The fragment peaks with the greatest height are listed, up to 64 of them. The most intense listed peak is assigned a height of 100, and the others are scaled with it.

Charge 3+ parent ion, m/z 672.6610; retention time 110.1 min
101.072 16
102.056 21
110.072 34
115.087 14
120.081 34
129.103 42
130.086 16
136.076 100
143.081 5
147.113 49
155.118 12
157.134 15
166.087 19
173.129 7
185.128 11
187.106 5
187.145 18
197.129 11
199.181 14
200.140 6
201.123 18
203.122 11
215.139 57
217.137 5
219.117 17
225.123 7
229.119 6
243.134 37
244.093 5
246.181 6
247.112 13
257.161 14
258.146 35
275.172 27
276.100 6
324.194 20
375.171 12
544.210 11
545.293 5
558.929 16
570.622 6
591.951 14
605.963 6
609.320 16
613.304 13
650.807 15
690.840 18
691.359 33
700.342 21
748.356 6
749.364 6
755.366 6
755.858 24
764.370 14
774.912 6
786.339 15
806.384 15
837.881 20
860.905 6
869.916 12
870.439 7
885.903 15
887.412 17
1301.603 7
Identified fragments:
147.11	y1
275.17	y2
691.36	y6
650.81	y11++
700.34	y12++
764.37	y13++
837.88	y14++
558.93	y14+++
887.41	y15++
591.95	y15+++
243.13	b2
129.10	y1-H2O
130.09	y1-NH3
257.16	y2-H2O
258.15	y2-NH3
755.37	y13-H2O++
755.86	y13-NH3++
225.12	b2-H2O
324.19	b3-H2O
102.06	a1
215.14	a2
173.13	internal LS-CO
201.12	internal LS
219.12	internal VM[Oxidation]-CO
244.09	internal DQ
247.11	internal VM[Oxidation]
276.10	internal M[Oxidation]Q
375.17	internal VM[Oxidation]Q
101.07	Imm-Q
110.07	Imm-H
Best match: ELVM[Oxidation]QVDDEHLSLTDQK (0.99)
Calculated monoisotopic mass: 2014.9517 Da
Matched intensity: 58%
Bonds covered: 8 of 16
Precursor neutral mass: 2014.961 Da
Order taken from the database: E1-L2, D7-L11, S12-D15

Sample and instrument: Source species: Homo sapiens. Sample conditions: method: Q Exactive, LC-MS/MS. Proteins were proteolysed with trypsin. Peptide fragmentation: HCD.